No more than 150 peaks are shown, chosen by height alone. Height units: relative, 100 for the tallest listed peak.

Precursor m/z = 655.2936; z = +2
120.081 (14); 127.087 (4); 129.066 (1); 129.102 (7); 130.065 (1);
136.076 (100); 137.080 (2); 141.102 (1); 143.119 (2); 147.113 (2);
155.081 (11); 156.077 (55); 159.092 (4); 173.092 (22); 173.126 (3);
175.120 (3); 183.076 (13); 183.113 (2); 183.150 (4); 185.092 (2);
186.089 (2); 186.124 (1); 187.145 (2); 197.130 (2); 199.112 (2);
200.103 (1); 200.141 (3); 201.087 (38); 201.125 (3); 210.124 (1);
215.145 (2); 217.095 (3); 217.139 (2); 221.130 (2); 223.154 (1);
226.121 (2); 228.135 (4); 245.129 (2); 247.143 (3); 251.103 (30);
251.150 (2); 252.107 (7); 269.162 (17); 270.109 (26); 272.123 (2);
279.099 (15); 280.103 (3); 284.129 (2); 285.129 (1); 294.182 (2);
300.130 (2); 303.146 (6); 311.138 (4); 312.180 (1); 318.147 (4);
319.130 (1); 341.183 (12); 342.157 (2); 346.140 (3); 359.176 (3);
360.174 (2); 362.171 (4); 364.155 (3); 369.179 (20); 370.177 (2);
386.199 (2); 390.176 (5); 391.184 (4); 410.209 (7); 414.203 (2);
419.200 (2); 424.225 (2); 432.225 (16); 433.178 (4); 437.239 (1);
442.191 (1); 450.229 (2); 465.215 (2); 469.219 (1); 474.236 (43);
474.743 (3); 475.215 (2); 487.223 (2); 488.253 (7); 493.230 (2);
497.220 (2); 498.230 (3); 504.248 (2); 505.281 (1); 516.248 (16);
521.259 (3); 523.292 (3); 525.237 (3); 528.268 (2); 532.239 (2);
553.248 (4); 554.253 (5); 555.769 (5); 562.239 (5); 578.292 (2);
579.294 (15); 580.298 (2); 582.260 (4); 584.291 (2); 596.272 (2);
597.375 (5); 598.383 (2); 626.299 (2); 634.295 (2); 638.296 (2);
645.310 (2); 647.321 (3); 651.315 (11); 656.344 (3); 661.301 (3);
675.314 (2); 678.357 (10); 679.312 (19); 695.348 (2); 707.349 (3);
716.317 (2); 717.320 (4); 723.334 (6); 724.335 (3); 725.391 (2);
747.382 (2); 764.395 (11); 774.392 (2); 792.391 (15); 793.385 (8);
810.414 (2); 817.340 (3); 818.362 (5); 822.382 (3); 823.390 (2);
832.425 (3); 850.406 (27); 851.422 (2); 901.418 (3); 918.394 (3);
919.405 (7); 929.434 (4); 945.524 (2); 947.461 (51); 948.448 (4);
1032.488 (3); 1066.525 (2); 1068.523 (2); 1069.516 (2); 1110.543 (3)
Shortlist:
1. DYLTTYYSFH - 0.98
Modifications: none | Molecular formula: C63H80N12O19 | Theoretical neutral mass: 1308.5663 Da | Precursor mass error: +4.9 ppm | Protein: Indolethylamine N-methyltransferase (Inmt, P40936) | Taxon: Mus musculus | Peptide ends: one end was not made by the enzyme
Ion assignments: Imm-Y = 136.076, y1 = 156.077, a2 = 251.103, y8^2 = 516.248, b2 = 279.099, Imm-F = 120.081, a2 M+1 = 252.107, y2 = 303.146, y3 = 390.176, y4 = 553.248, b2 M+1 = 280.103, y6 = 817.340, y7 = 918.394, Imm-Y M+1 = 137.080, b4-H2O = 475.215, y5 = 716.317, b4 = 493.230

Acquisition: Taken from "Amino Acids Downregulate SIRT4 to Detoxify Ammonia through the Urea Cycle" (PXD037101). Species of origin: Mus musculus. The sample: material: liver; extract: carbamyl-lysine peptide immunoenrichment. Enzymatic digestion was performed using trypsin. Mass spectrometer: Orbitrap Fusion Lumos. Fragmentation method: HCD.